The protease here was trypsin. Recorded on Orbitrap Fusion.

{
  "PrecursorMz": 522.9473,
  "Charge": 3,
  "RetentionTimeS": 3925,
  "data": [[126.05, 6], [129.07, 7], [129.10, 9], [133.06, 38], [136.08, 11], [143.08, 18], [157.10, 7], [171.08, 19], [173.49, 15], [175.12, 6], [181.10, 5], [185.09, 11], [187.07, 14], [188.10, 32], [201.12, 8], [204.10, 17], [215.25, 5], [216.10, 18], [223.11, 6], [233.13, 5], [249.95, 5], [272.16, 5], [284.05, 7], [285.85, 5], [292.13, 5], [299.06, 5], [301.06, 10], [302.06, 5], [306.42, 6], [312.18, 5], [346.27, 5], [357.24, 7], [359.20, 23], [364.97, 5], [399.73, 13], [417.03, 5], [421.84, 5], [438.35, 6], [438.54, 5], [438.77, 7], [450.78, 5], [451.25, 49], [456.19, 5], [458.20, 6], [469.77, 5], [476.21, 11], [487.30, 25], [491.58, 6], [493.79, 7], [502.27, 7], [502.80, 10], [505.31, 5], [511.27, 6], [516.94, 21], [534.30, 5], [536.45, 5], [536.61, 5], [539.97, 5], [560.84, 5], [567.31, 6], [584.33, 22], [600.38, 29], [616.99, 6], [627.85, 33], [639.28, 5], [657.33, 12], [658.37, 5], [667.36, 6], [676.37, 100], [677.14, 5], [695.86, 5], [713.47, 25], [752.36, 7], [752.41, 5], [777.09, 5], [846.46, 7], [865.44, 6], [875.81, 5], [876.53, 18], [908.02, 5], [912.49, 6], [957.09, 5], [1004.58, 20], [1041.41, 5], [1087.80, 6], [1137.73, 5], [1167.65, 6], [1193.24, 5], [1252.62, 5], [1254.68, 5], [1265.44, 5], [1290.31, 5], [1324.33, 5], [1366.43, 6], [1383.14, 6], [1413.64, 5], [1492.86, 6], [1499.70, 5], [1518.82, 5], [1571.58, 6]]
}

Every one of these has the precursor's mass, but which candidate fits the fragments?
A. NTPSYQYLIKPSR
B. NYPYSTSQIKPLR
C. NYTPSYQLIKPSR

NTPSYQYLIKPSR, listed as A. Ion types: b and y; matched: 16 for A, 1 for B and 9 for C.

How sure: confident
Labelled peaks:
y11(2+) 676.37
y11(3+) 451.25
y10(2+) 627.85
a2 188.10
y5 600.38
y4 487.30
y6 713.47
y3 359.20
y9(2+) 584.33
precursor-H2O(3+) 516.94
y8 1004.58
b2 216.10
y7 876.53
internal PSYQ 476.21
immonium Y 136.08
internal PS 185.09
y8(2+) 502.80
y8-H2O(2+) 493.79
y7(2+) 438.77
internal PS-CO 157.10
internal PSYQYL 752.36
y6(2+) 357.24
y9 1167.65
y1 175.12
y11-H2O(2+) 667.36
internal YQ 292.13
y10 1254.68
internal PSYQY 639.28